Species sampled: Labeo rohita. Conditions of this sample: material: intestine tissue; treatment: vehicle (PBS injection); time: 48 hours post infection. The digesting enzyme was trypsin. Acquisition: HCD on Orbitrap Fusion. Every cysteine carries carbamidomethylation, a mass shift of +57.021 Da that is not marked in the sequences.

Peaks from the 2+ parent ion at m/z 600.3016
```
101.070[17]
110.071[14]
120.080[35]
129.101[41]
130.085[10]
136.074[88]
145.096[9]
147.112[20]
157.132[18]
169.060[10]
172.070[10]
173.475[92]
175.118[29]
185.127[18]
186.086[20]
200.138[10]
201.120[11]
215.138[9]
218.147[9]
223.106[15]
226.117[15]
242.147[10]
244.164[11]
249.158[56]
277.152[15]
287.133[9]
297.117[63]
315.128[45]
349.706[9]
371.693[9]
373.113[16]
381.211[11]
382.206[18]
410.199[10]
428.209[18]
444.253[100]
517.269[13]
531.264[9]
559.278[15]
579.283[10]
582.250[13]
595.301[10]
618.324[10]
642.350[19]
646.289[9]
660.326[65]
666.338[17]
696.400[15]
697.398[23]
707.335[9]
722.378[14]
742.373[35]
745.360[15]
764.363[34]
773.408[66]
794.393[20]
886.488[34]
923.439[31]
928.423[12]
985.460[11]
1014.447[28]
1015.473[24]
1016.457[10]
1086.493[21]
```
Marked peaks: 101.070 is immonium Q, 129.101 is y1-H2O+, 130.085 is y1-NH3+, 136.074 is immonium Y, 147.112 is y1+, 200.138 is y2-H2O+, 201.120 is y2-NH3+, 218.147 is y2+, 249.158 is a2+, 277.152 is b2+, 315.128 is QAD internal, 381.211 is y3+, 595.301 is y5+, 666.338 is y6+, 794.393 is y7+, 923.439 is y8+, 1086.493 is y9+
Shortlist:
1) LYEQADVYAK - secure, 99%
Mods: none; Elemental formula: C55H82N12O18; Theoretical neutral mass: 1198.5870 Da; Precursor error: +1.4 ppm; Matched intensity: 29%; Cleavages seen: 8 of 9; Precursor neutral mass: 1198.589 Da; Residues whose order the peaks leave open: D6-V7